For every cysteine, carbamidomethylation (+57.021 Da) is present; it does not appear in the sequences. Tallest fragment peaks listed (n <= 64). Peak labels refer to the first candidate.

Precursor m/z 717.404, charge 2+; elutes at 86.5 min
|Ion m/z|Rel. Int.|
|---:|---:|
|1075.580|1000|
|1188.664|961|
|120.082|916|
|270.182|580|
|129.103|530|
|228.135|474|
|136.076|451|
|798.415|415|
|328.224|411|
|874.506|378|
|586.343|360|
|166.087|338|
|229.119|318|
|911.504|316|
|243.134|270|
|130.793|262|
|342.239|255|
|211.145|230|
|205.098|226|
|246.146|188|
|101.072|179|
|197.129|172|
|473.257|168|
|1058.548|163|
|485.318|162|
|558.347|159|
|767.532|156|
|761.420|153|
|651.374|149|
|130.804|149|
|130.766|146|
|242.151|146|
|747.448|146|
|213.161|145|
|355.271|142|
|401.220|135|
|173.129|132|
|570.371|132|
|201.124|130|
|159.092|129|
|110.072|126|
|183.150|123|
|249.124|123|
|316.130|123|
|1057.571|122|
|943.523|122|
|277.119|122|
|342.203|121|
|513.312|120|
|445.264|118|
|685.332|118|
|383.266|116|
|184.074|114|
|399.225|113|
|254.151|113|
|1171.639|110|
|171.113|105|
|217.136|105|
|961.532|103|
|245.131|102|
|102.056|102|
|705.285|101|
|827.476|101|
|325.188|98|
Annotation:
| m/z | ion |
|---|---|
| 246.146 | y2 +QV |
| 355.271 | b3 +KLL |
| 761.420 | b7 |
| 874.506 | b8 +L |
| 961.532 | b9 +S |
| 1075.580 | b10 +N |
| 1188.664 | b11 +L |
| 228.135 | y2-H2O |
| 229.119 | y2-NH3 |
| 342.203 | y3-NH3 |
| 943.523 | b9-H2O |
| 1057.571 | b10-H2O |
| 1058.548 | b10-NH3 |
| 1171.639 | b11-NH3 |
| 101.072 | Imm-Q |
| 120.082 | Imm-F |
Best hit: KLLDFGSLSNLQV
Certainty: 99%
PTMs: none
Monoisotopic mass: 1432.7926 Da
Bond coverage: 6 of 12
Source protein: Small ribosomal subunit protein eS17 (RPS17, P08708)
Protein positions: 107-119
Taxon: Homo sapiens
Residues the ladder does not order: K1-L3, D4-S7, Q12-V13

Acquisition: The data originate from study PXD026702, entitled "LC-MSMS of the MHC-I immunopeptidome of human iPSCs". Source organism: Homo sapiens. The study profiles MHC class I-presented peptides of human induced pluripotent stem cells to find pluripotency-associated peptides that could serve as shared tumor-specific antigens. Three iPSC lines were analysed either untreated or after interferon gamma treatment to raise MHC-I levels, each in two technical injections. Was there a digestion step? No, the peptides were measured without protease treatment. Instrument for these spectra: Q Exactive HF.